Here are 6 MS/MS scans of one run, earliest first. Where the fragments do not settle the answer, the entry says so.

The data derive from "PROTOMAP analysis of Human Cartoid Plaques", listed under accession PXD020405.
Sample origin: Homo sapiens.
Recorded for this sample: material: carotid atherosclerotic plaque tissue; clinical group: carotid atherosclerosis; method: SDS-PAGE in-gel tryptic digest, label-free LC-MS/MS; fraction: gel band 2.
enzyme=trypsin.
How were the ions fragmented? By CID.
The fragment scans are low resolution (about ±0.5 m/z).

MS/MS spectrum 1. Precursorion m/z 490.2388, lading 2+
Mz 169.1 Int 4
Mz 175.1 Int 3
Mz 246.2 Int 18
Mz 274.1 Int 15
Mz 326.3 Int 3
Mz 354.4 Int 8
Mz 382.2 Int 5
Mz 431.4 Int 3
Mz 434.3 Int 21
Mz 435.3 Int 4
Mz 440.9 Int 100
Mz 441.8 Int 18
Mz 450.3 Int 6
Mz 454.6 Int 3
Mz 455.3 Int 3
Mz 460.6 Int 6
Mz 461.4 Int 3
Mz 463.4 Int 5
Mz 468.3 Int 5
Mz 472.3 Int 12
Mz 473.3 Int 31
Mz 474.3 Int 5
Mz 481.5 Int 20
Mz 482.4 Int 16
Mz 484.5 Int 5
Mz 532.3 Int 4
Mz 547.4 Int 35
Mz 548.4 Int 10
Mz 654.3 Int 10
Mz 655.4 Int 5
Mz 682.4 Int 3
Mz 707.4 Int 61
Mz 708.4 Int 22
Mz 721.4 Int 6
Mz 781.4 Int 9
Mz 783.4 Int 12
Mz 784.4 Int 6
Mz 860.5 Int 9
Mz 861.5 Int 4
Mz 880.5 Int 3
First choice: VPEGFTC(pam)R [60%]
Annotated peaks: a2 (169.1), y1 (175.1), b3 (326.3), y7^2 (440.9), y3 (450.3), prec-18^2 (481.5), y5 (654.3), y5 isotope (655.4), y6 (783.4), y6 isotope (784.4), y7 (880.5)

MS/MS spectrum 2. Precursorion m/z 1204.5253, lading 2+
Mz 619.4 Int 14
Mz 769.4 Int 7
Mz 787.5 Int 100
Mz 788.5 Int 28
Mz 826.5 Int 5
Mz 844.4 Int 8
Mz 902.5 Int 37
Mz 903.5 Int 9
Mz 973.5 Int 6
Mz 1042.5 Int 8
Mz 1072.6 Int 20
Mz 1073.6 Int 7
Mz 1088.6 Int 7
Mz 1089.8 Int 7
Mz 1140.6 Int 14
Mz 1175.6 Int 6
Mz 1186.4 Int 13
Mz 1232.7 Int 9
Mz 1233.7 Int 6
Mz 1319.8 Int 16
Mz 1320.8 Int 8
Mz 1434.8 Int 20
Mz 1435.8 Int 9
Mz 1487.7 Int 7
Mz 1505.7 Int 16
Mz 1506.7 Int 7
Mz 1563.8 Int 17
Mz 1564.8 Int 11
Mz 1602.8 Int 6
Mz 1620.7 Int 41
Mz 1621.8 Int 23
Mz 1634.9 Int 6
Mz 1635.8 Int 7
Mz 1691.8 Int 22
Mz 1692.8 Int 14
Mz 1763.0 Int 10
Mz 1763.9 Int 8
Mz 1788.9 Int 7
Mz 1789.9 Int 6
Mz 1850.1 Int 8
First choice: VEAEESAGAEDSC(cam)GLDPAGSQTAR picked at isotope +1 [99%]
PTMs: carbamidomethylation on C13; Source protein: Apolipoprotein B receptor (APOBR, Q0VD83)
Annotated peaks: y6 (619.4), y8-18 (769.4), y8 (787.5), y8 isotope (788.5), b9-18 (826.5), b9 (844.4), y9 (902.5), y9 isotope (903.5), b10 (973.5), y11 (1072.6), y11 isotope (1073.6), b11 (1088.6), b12 (1175.6), y12 (1232.7), y12 isotope (1233.7), y13 (1319.8), y13 isotope (1320.8), y14 (1434.8), y14 isotope (1435.8), b15-18 (1487.7), b15 (1505.7), b15 isotope (1506.7), y15 (1563.8), y15 isotope (1564.8), b16-18 (1602.8), b16 (1620.7), b16 isotope (1621.8), y16 (1634.9), y16 isotope (1635.8), y17 (1691.8), y17 isotope (1692.8), y18 (1763.0), y18 isotope (1763.9), b18 (1788.9), b18 isotope (1789.9), y19 (1850.1)

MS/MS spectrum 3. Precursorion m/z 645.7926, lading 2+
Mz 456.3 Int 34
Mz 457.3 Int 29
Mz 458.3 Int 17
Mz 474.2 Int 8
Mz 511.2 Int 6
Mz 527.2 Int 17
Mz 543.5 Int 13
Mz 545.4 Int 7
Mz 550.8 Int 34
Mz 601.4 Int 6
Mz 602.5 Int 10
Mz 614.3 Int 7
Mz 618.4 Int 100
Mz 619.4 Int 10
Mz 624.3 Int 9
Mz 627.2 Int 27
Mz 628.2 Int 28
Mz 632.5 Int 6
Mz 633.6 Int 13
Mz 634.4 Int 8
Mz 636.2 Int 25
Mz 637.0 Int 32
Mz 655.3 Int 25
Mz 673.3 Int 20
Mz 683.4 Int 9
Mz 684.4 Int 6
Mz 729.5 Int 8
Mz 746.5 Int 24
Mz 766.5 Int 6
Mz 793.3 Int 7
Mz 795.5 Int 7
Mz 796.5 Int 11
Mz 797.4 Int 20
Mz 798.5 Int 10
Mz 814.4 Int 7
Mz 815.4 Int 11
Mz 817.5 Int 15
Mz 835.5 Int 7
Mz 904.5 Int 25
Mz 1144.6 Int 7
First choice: (fo)-DGWSAQPTC(cam)IK [85%]
PTMs: formylation on the N-terminus and carbamidomethylation on C9; Precursor error: -0.3 ppm; Source protein: Complement factor H (CFH, P08603)
Annotated peaks: b4-18 (456.3), b4 (474.2), b5-18 (527.2), b5 (545.4), y5-17 (601.4), y5 (618.4), y5 isotope (619.4), prec-18^2 (637.0), b6-18 (655.3), b6 (673.3), y6-17 (729.5), y6 (746.5), y7 (817.5), y8 (904.5), b10 (1144.6)

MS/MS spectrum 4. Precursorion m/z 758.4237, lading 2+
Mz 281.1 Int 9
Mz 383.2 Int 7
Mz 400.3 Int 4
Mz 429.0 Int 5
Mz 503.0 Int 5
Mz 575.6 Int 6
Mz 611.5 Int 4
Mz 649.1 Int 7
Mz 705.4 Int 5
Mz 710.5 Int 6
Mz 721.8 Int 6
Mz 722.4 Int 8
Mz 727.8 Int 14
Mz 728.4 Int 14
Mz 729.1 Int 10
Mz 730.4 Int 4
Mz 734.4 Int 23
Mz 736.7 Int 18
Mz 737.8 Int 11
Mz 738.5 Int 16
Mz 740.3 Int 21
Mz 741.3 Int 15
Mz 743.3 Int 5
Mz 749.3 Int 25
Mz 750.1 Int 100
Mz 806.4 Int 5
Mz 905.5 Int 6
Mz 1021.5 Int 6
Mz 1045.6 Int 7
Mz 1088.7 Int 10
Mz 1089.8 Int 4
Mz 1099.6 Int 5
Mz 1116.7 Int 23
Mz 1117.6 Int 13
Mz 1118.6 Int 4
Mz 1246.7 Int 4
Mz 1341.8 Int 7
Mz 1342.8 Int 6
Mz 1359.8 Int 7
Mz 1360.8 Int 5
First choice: RIQNVVTSFAPQR [99%]
PTMs: none; Precursor error: +0.7 ppm; Source protein: Laminin subunit beta-2 (LAMB2, P55268); Termini: one end was not made by the enzyme
Annotated peaks: y3-17 (383.2), y3 (400.3), y9^2 (503.0), b5 (611.5), y6 (705.4), b6 (710.5), prec-18^2 (749.3), y7 (806.4), y8 (905.5), b9 (1045.6), a10 (1088.7), b10-17 (1099.6), b10 (1116.7), b10 isotope (1117.6), y11 (1246.7), y12 (1359.8), y12 isotope (1360.8)

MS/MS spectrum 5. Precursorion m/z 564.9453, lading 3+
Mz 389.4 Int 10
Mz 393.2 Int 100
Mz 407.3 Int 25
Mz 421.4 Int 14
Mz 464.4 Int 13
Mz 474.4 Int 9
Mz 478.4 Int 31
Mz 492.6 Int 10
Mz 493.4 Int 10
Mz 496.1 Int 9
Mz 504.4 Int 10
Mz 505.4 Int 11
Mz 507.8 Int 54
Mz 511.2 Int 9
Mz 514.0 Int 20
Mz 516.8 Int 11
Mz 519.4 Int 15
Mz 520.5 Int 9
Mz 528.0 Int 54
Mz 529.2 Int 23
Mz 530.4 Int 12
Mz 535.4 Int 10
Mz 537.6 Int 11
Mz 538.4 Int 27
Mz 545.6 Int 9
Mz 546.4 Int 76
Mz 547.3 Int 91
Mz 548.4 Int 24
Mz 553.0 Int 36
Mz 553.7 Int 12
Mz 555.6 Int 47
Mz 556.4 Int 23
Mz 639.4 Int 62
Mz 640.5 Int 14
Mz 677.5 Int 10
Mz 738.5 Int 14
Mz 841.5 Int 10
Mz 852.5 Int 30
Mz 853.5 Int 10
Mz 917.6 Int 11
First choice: no peptide assigned

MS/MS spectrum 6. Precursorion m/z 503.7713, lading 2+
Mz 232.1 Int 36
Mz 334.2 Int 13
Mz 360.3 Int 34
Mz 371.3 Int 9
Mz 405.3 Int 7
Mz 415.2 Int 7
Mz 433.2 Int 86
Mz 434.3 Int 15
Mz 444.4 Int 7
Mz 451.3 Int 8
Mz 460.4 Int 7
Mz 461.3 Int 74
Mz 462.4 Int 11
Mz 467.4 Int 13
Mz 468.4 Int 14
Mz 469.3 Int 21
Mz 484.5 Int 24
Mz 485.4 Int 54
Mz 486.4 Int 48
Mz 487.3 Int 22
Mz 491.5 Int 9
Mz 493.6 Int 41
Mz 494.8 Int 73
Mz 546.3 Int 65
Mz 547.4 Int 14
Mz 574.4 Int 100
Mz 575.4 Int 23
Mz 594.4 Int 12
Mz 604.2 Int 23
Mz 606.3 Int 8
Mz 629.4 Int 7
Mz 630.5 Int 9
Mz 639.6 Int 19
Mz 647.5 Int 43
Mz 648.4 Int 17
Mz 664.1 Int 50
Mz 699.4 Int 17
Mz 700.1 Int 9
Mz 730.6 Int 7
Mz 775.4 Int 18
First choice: (fo)-FTGVITQGR [90%]
PTMs: formylation on the N-terminus; Precursor error: +3.7 ppm
Annotated peaks: y2 (232.1), b3 (334.2), y3 (360.3), a4 (405.3), b4-18 (415.2), b4 (433.2), b4 isotope (434.3), y4-17 (444.4), y4 (461.3), y4 isotope (462.4), prec-18^2 (494.8), b5 (546.3), b5 isotope (547.4), y5 (574.4), y5 isotope (575.4), b6-18 (629.4), b6 (647.5), b6 isotope (648.4), y7 (730.6), b7 (775.4)